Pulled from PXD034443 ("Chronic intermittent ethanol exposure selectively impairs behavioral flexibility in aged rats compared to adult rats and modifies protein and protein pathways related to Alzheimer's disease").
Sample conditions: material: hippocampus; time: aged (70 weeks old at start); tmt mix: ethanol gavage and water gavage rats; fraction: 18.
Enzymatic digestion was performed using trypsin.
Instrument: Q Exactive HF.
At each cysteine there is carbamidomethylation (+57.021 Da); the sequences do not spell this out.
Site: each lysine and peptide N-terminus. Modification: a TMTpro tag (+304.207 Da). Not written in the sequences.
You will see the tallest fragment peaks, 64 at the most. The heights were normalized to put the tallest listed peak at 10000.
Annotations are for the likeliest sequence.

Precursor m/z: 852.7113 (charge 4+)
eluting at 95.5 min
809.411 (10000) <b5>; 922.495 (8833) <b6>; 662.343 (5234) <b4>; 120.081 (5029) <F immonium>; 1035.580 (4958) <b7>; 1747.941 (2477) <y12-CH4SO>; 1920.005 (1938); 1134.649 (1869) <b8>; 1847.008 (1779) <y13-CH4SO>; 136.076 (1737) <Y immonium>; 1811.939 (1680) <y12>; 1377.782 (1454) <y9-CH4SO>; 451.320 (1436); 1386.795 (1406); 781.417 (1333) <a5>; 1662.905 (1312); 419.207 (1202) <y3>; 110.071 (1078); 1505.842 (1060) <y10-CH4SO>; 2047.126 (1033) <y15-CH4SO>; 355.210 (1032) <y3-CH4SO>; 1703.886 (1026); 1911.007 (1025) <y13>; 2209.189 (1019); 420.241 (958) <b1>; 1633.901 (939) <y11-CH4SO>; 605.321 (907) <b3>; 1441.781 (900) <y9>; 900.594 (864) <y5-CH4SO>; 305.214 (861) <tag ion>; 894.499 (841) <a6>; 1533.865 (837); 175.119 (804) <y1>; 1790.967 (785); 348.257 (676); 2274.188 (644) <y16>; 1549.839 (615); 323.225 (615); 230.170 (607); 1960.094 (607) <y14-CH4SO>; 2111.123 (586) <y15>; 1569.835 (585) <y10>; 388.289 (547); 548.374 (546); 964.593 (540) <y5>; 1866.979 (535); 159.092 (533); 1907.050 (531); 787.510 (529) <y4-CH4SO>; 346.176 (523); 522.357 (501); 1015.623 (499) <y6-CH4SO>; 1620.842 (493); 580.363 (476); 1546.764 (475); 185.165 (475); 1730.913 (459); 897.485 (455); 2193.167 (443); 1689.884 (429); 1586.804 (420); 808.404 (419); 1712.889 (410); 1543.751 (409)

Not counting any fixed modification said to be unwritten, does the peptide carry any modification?
Yes: deamidation on N1 and oxidation on M23.

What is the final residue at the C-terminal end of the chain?
The residue is arginine (R).

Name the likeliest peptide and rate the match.
N(deam)GQGFILVYSLVNQQSFQDIKPM(ox)R
Probability: 0.90
Lower-ranked matches: N(deam)GQGFILVYSLVNQQSFQDIKP(ox)MR (0.10)
The doubt is over which residue is modified.

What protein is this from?
Ras-related protein Rap-2b (Rap2b, P61227), residues 74 to 97; it is shared, with other genes numbering 2.